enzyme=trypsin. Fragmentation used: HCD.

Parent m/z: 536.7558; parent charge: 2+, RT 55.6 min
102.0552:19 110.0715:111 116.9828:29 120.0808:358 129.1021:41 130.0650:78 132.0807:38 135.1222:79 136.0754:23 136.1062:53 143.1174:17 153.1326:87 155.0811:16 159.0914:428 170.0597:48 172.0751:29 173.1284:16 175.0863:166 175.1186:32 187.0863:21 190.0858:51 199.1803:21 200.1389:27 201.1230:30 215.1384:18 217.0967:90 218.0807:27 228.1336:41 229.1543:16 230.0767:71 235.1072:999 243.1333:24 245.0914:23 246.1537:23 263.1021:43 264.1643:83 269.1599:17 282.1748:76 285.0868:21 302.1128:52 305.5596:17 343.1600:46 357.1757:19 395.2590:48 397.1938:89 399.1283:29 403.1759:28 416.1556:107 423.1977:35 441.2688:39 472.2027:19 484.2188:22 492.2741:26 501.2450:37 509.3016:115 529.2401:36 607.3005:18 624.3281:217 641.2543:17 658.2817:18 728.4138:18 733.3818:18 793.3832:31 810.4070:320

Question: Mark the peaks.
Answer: 102.0552 = imm. E | 120.0808 = imm. F | 135.1222 = y1-H2O | 136.1062 = y1-NH3 | 153.1326 = y1 | 159.0914 = imm. W | 200.1389 = int. NL-CO | 215.1384 = int. LE-CO | 228.1336 = int. NL | 230.0767 = int. DN | 235.1072 = a2 | 243.1333 = int. LE | 245.0914 = b2-H2O | 263.1021 = b2 | 264.1643 = y2-H2O | 282.1748 = y2 | 302.1128 = int. WD | 343.1600 = int. DNL | 357.1757 = int. NLE | 395.2590 = y3 | 397.1938 = y6-NH3++ | 416.1556 = int. WDN | 472.2027 = int. DNLE | 492.2741 = y4-NH3 | 509.3016 = y4 | 529.2401 = int. WDNL | 607.3005 = y5-NH3 | 624.3281 = y5 | 793.3832 = y6-NH3 | 810.4070 = y6

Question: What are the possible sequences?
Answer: {"DFWDNLEK[Label:13C(6)]": "near certain, 99%"}

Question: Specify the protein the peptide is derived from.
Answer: Apolipoprotein A-I (Apoa1, Q00623), residues 93 to 100.